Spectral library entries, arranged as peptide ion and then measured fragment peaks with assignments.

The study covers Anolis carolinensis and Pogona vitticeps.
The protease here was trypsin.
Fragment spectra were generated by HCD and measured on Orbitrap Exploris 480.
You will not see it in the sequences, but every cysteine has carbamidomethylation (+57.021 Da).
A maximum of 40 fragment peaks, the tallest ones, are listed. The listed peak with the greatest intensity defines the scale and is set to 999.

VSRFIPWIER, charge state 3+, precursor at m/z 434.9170
120.08 106 imm F
125.07 79
130.07 66
140.14 83
175.12 360 y1
193.49 43
226.11 44
231.65 60
244.14 46
256.15 112 internal PW-CO
280.17 51
284.14 185 internal PW
287.13 70 y2-NH3
288.19 807
304.17 221 y2
336.71 87
343.21 183 b3
350.69 381 y5^2
408.23 66
417.25 617 y3
440.26 44
462.29 107 a4
476.30 339
490.28 256 b4
504.30 67
522.77 45
575.37 321
602.33 95 y9^2
603.34 999
629.09 46
700.38 640 y5
Match confidence: 0.99

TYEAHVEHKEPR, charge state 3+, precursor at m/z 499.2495
110.07 253 imm H
129.10 167
136.08 186 imm Y
147.11 69
175.12 69 y1
192.10 41 y3-H2O^2
209.10 71 internal AH
219.11 44
237.12 999 a2
258.15 35
265.12 177 b2
265.16 38 y4^2
272.17 454 y2
320.14 68 internal EAH-H2O
333.69 48 y5^2
338.15 155 internal EAH
401.22 81 y3
405.21 42
437.22 50 internal EAHV
447.75 63 y7^2
465.57 47 y11^3
465.90 62 y11^3 iso1
482.26 55
516.28 258 y8^2
529.31 109 y4
551.79 308 y9^2
607.31 286 y10-H2O^2
616.31 443 y10^2
630.66 157
639.33 61
645.00 275
666.37 164 y5
697.85 205 y11^2
742.37 39
787.91 46
795.41 281 y6
813.41 43
894.48 197 y7
942.45 61
960.47 47
Match confidence: 0.99

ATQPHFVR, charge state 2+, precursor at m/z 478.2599
110.06 17
110.07 21 imm H
112.11 18
119.08 20
127.09 24
145.10 91 a2
155.08 173 b2-H2O
166.06 21
172.11 30
173.09 61 b2
175.12 89 y1
195.08 18
212.10 38 internal TQ-H2O
226.10 34
230.11 37 internal TQ
235.12 80 internal PH
240.10 41
255.15 23
274.19 29 y2
279.66 111 y4^2
283.14 72 b3-H2O
328.19 231 y5^2
382.19 25 internal PHF
383.21 136
383.71 180 y6-NH3^2
404.23 16 y3-NH3
416.22 40
421.26 113 y3
439.22 18
447.73 19
456.77 18
460.74 23
469.25 24 precursor-H2O^2
558.32 147 y4
638.34 53 y5-NH3
655.22 17
655.37 999 y5
765.42 21
766.40 68 y6-NH3
783.43 128 y6
Match confidence: 0.99